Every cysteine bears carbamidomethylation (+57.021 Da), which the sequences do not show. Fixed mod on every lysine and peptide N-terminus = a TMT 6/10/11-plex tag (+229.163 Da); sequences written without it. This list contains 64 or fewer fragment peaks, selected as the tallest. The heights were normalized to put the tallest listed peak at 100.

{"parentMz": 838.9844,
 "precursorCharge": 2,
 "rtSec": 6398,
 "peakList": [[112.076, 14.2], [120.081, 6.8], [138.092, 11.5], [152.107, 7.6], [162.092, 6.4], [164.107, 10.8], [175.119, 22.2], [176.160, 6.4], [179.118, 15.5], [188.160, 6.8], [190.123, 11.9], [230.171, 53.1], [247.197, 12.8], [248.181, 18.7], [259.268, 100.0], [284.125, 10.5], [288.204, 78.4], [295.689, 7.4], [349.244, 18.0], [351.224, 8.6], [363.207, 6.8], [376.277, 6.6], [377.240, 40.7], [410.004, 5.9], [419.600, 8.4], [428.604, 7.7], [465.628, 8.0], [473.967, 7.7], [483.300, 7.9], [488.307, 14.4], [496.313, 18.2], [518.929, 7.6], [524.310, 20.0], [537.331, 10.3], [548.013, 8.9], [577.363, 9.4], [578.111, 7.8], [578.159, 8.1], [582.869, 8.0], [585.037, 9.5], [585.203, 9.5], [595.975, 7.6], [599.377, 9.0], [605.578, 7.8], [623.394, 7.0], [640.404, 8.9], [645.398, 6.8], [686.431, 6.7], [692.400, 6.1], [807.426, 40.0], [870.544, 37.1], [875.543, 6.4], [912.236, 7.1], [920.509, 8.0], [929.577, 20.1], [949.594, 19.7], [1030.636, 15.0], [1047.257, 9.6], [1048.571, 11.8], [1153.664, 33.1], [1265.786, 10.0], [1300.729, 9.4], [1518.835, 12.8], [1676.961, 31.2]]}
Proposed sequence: FFPADLQLIDLR - high, 99%
PTMs: only the fixed ones
Calculated monoisotopic mass: 1675.9500 Da
Error: +2.5 ppm
From protein: Putative sporulation hydrolase CotR (cotR, O06996)
Position in protein: 100-111
Specificity: one end was not made by the enzyme
Stretches of unproven order: P3-A4, L8-D10
Identified fragments: [(120.081, "immonium F"), (175.119, "y(1)"), (230.171, "tag ion"), (284.125, "internal-PAD"), (288.204, "y(2)"), (349.244, "a(1)"), (377.240, "b(1)"), (496.313, "a(2)"), (524.310, "b(2)"), (692.400, "b(4)"), (807.426, "b(5)"), (870.544, "y(7)"), (920.509, "b(6)"), (1048.571, "b(7)"), (1153.664, "y(10)"), (1300.729, "y(11)"), (1676.961, "parent")]

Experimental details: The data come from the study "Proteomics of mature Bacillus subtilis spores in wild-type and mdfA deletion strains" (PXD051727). The sample was obtained from Bacillus subtilis PY79. Cleavage enzyme: trypsin. The mass spectrometer used for acquisition was Orbitrap Fusion.